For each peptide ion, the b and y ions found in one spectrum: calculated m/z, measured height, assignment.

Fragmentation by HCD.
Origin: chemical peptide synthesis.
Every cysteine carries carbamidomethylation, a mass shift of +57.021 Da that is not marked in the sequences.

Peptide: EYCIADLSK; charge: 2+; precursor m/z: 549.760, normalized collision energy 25
147.113 40 y1
234.145 130 y2
293.113 90 b2
347.229 110 y3
403.707 360 y7^2
453.144 70 b3
462.256 230 y4
485.239 60 y8^2
533.293 999 y5
646.377 559 y6
806.408 450 y7
969.471 10 y8

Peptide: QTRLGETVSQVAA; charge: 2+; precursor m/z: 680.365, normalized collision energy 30
161.092 410 y2
230.114 90 b2
260.160 130 y3
386.215 190 b3
393.709 150 b7^2
443.243 430 b8^2
486.759 290 b9^2
550.788 799 b10^2
600.323 559 b11^2
635.841 210 b12^2
685.363 300 b6
786.410 370 b7
885.479 759 b8
972.511 240 b9
1100.569 999 b10
1199.638 240 b11

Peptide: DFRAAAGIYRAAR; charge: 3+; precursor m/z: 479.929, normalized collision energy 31
175.119 545 y1
317.193 182 y3
439.254 182 y8^2
474.772 363 y9^2
510.291 999 y10^2
561.278 182 b5
632.333 182 b12^2
689.337 363 b7
802.421 182 b8

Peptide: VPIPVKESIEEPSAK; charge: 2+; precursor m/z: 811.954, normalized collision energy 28
147.113 50 y1
197.128 390 b2
218.150 20 y2
310.213 180 b3
402.235 310 y4
407.265 20 b4
506.334 20 b5
531.277 100 y5
559.290 120 y10^2
657.351 999 y12^2
660.320 20 y6
703.382 20 b13^2
713.893 150 y13^2
762.419 250 y14^2
773.404 20 y7
860.436 90 y8
989.479 150 y9
1092.630 70 b10
1117.573 130 y10
1221.672 160 b11
1313.695 629 y12
1426.779 60 y13

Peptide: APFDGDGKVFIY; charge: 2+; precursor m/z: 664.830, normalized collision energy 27
169.097 500 b2
182.081 320 y1
295.165 340 y2
316.166 220 b3
394.682 20 b8^2
431.193 270 b4
442.234 60 y3
444.217 50 b9^2
488.214 50 b5
517.751 290 b10^2
541.302 30 y4
574.293 430 b11^2
580.785 130 y10^2
603.241 90 b6
629.311 999 y11^2
669.397 20 y5
726.419 90 y6
788.357 170 b8
841.445 70 y7
887.426 230 b9
898.467 250 y8
1013.494 559 y9
1034.494 480 b10
1147.578 170 b11
1160.562 480 y10
1257.615 20 y11

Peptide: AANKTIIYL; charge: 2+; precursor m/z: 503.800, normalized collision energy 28
132.102 369 y1
143.081 76 b2
257.124 22 b3
295.165 847 y2
356.721 22 b7^2
385.219 87 b4
408.249 22 y3
486.267 87 b5
599.351 402 b6
712.435 999 b7
750.476 22 y6
864.519 98 y7
875.499 228 b8
935.556 22 y8

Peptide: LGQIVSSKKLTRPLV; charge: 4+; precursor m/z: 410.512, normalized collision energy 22
118.086 20 y1
171.113 60 b2
242.666 10 y4^2
299.171 200 b3
328.223 10 y3
376.908 40 y10^3
409.931 30 y11^3
412.255 160 b4
413.779 20 y7^2
447.626 60 y12^3
477.827 20 y8^2
490.312 90 y13^3
507.987 80 b14^3
509.319 999 y14^3
521.343 70 y9^2
564.859 769 y10^2
585.372 30 y5
614.393 260 y11^2
670.935 270 y12^2
698.456 30 y6
704.935 20 b13^2
826.551 20 y7

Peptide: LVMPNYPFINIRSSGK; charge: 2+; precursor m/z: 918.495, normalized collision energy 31
213.160 280 b2
344.200 30 b3
378.198 20 y4
534.299 30 y5
559.819 80 y10^2
641.351 100 y11^2
647.383 30 y6
698.373 30 y12^2
718.359 50 b6
746.899 999 y13^2
761.426 100 y7
812.419 410 y14^2
874.510 40 y8
1021.579 40 y9
1118.632 769 y10
1281.695 110 y11
1395.738 50 y12
1492.791 280 y13
1623.831 30 y14

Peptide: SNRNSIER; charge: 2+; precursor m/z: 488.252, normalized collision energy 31
175.119 999 y1
202.082 80 b2
304.162 100 y2
358.183 120 b3
387.714 100 y6^2
417.246 30 y3
444.736 30 y7^2
472.226 70 b4
504.278 170 y4
559.258 150 b5
618.321 330 y5
672.342 260 b6
801.385 749 b7

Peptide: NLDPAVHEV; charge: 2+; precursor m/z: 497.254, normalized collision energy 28
118.086 20 y1
228.134 529 b2
247.129 10 y2
326.177 170 y6^2
343.161 150 b3
383.690 30 y7^2
384.188 400 y3
483.256 80 y4
554.293 50 y5
651.346 999 y6
766.373 460 y7
879.457 20 y8

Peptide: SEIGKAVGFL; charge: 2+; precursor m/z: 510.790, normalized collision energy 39
132.102 519 y1
217.082 999 b2
258.145 20 b5^2
279.170 180 y2
330.166 50 b3
336.192 40 y3
387.187 40 b4
435.260 40 y4
506.297 20 y5
515.282 40 b5
586.320 100 b6
634.392 70 y6
685.388 30 b7
691.414 320 y7
742.409 100 b8
804.498 120 y8
889.478 30 b9

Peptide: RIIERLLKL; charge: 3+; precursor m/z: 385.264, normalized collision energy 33
132.102 450 y1
260.197 70 y2
270.192 110 b2
334.714 999 b5^2
383.277 110 b3
391.256 370 b6^2
447.798 460 b7^2
511.845 779 b8^2
771.509 30 y6
781.504 20 b6
884.593 60 y7

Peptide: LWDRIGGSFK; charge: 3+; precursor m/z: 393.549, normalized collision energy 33
147.113 779 y1
286.153 20 b4^2
294.181 270 y2
300.171 50 b2
381.213 60 y3
382.724 270 y7^2
438.235 50 y4
440.238 619 y8^2
495.256 140 y5
533.277 999 y9^2
571.299 80 b4
608.340 80 y6
764.441 50 y7
879.468 120 y8

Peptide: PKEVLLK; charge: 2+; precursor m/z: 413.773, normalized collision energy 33
147.113 999 y1
226.155 400 b2
260.197 529 y2
355.198 270 b3
365.247 130 y6^2
373.281 330 y3
454.266 210 b4
472.349 240 y4
567.350 410 b5
601.392 759 y5
680.434 150 b6
729.487 959 y6